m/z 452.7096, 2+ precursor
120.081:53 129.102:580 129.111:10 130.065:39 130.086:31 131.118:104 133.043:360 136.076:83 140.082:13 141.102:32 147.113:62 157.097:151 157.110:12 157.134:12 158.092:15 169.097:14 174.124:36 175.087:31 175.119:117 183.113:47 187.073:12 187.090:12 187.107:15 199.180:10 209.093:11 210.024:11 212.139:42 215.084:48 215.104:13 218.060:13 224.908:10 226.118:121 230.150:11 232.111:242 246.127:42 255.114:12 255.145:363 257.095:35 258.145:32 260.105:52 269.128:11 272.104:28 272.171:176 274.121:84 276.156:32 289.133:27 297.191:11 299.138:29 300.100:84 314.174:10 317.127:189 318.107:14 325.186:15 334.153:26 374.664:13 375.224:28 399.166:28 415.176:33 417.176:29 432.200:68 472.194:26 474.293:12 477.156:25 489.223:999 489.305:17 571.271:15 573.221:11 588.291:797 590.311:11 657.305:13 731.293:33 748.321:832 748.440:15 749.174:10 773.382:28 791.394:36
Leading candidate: [Carbamyl]-IC[Carbamidomethyl]VGC[Carbamidomethyl]PR
P(correct): 0.85
Could also be: none of these - 0.15
Intensity explained: 76% | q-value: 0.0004 | Neutral mass: 903.405 Da | Residues whose order the peaks leave open: none
Peak assignments: 129.102 is a1, 133.043 is imm. C(cam), 157.097 is b1, 157.110 is y1-18, 158.092 is y1-17, 175.119 is y1, 218.060 is int(GC[Carbamidomethyl]), 232.111 is int(C[Carbamidomethyl]V-28), 255.145 is y2-17, 260.105 is int(C[Carbamidomethyl]V), 272.171 is y2, 289.133 is a2, 317.127 is b2, 374.664 is y6^2, 415.176 is y3-17, 432.200 is y3, 472.194 is y4-17, 477.156 is int(C[Carbamidomethyl]VGC[Carbamidomethyl]), 489.223 is y4, 588.291 is y5, 731.293 is y6-17, 748.321 is y6

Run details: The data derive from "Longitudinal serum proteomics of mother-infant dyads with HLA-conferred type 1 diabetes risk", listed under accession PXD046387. The sample was sourced from Homo sapiens. The sample: material: serum; clinical group: HLA-conferred type 1 diabetes risk. enzyme=trypsin. The peptide ions were fragmented by HCD; the mass spectrometer was Q Exactive HF.